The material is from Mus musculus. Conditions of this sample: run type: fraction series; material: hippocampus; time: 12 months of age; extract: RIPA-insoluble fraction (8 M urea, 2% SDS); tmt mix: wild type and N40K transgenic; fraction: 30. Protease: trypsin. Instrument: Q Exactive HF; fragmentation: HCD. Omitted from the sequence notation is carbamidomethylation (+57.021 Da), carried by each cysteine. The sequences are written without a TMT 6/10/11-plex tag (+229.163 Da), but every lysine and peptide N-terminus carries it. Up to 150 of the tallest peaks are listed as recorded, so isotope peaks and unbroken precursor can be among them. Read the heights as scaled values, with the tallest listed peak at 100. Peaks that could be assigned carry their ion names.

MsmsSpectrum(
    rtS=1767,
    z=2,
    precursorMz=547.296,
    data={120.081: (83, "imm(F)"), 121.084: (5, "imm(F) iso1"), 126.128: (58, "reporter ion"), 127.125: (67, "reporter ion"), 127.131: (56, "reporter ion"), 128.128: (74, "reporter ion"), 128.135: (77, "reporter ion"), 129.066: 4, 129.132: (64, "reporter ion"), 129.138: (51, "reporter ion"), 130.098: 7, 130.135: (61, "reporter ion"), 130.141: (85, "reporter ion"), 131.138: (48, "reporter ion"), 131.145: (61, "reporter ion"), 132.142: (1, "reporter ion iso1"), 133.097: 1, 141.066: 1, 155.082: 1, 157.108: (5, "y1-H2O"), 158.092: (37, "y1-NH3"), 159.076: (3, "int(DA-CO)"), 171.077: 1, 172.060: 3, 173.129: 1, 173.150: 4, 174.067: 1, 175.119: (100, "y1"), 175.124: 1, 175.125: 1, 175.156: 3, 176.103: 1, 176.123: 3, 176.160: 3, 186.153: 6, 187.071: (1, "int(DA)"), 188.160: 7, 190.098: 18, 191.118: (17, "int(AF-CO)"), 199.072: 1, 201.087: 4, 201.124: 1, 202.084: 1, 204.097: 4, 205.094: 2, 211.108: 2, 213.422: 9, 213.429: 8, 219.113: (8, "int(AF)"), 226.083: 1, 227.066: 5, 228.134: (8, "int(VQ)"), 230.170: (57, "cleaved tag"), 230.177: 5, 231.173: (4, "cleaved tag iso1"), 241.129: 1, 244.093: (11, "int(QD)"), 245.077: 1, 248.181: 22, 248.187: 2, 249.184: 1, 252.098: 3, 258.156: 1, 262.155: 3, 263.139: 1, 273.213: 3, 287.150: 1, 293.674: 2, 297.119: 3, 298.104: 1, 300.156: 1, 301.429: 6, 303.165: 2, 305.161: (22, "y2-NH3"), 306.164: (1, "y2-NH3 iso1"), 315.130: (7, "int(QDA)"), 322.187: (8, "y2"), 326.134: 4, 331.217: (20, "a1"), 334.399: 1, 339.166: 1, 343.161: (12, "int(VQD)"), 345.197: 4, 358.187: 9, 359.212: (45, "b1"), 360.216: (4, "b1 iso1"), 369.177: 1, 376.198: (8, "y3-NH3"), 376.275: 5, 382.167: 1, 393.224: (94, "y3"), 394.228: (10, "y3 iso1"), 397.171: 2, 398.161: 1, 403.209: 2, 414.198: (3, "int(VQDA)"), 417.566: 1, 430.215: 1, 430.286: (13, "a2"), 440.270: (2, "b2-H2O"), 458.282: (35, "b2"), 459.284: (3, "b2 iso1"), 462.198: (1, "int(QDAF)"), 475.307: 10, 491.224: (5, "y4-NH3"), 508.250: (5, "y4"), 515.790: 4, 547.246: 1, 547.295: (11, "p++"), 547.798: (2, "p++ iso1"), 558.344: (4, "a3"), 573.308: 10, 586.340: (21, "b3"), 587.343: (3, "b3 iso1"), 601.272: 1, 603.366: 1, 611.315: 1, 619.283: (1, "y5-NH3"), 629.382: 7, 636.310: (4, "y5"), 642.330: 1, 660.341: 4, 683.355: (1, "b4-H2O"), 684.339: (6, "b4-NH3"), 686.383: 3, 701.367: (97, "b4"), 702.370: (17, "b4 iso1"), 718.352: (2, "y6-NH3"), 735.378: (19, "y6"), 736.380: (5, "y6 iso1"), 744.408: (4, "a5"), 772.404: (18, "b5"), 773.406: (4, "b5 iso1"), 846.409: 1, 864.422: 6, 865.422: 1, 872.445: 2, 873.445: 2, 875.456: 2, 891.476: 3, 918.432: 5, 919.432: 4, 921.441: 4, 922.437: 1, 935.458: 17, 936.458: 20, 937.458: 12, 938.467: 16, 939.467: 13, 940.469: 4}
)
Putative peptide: EVQDAFR (firm)
Intensity explained: 82%
Cleavages seen: 6 of 6
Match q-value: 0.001
Observed mass: 1092.577 Da
Order not shown by the fragments: none